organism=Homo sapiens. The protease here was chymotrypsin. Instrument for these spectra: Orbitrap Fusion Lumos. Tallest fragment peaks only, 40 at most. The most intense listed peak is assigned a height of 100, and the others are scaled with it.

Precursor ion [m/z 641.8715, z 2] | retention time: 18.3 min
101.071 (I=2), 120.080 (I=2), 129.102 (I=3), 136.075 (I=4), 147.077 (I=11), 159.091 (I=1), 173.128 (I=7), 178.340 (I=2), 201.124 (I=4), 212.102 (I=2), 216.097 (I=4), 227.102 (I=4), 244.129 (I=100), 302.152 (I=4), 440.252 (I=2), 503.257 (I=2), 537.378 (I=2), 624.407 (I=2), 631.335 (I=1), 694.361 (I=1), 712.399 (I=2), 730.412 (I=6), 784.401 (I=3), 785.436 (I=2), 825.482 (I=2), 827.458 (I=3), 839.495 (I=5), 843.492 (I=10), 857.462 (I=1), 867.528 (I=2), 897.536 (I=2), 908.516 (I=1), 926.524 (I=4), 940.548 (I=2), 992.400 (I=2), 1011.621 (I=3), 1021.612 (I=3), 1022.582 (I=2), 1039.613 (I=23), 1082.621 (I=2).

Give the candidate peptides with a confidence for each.
SLSQSKVLPVPQ - 99%

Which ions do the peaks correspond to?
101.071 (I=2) [Q immonium], 120.080 (I=2) [unassigned], 129.102 (I=3) [unassigned], 136.075 (I=4) [unassigned], 147.077 (I=11) [y1], 159.091 (I=1) [unassigned], 173.128 (I=7) [a2], 178.340 (I=2) [unassigned], 201.124 (I=4) [b2], 212.102 (I=2) [unassigned], 216.097 (I=4) [int(SQ)], 227.102 (I=4) [y2-NH3], 244.129 (I=100) [y2], 302.152 (I=4) [unassigned], 440.252 (I=2) [y4], 503.257 (I=2) [unassigned], 537.378 (I=2) [unassigned], 624.407 (I=2) [unassigned], 631.335 (I=1) [b6], 694.361 (I=1) [unassigned], 712.399 (I=2) [b7-H2O], 730.412 (I=6) [b7], 784.401 (I=3) [unassigned], 785.436 (I=2) [unassigned], 825.482 (I=2) [b8-H2O], 827.458 (I=3) [unassigned], 839.495 (I=5) [unassigned], 843.492 (I=10) [b8], 857.462 (I=1) [unassigned], 867.528 (I=2) [y8], 897.536 (I=2) [unassigned], 908.516 (I=1) [unassigned], 926.524 (I=4) [unassigned], 940.548 (I=2) [b9], 992.400 (I=2) [unassigned], 1011.621 (I=3) [a10], 1021.612 (I=3) [b10-H2O], 1022.582 (I=2) [b10-NH3], 1039.613 (I=23) [b10], 1082.621 (I=2) [y10].